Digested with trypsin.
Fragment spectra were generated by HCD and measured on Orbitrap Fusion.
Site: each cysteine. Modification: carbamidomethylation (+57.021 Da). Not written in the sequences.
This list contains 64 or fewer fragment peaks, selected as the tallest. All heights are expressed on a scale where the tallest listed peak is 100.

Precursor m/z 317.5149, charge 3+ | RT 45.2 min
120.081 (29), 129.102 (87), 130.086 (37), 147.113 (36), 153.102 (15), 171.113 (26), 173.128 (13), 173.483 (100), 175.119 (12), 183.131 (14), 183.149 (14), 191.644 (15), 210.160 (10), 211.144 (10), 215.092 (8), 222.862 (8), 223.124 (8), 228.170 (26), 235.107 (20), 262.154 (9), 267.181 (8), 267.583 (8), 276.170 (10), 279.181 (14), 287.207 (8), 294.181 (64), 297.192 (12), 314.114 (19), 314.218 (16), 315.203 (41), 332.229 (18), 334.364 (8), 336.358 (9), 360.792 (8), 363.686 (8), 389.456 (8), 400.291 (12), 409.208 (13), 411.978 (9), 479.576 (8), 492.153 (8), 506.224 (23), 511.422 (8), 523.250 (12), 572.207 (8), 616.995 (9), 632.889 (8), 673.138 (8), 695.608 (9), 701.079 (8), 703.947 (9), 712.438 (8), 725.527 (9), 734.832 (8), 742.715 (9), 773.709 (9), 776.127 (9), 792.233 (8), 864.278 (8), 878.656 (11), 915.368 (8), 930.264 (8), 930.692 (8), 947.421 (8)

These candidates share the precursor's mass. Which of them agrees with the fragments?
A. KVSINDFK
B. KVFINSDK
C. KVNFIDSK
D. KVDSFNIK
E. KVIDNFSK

The answer is A.

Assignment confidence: 0.99
Fragment matches:
147.113 → y1
294.181 → y2
409.208 → y3
523.250 → y4
228.170 → b2
315.203 → b3
129.102 → y1-H2O
130.086 → y1-NH3
276.170 → y2-H2O
506.224 → y4-NH3
210.160 → b2-H2O
211.144 → b2-NH3
297.192 → b3-H2O
287.207 → a3
120.081 → F immonium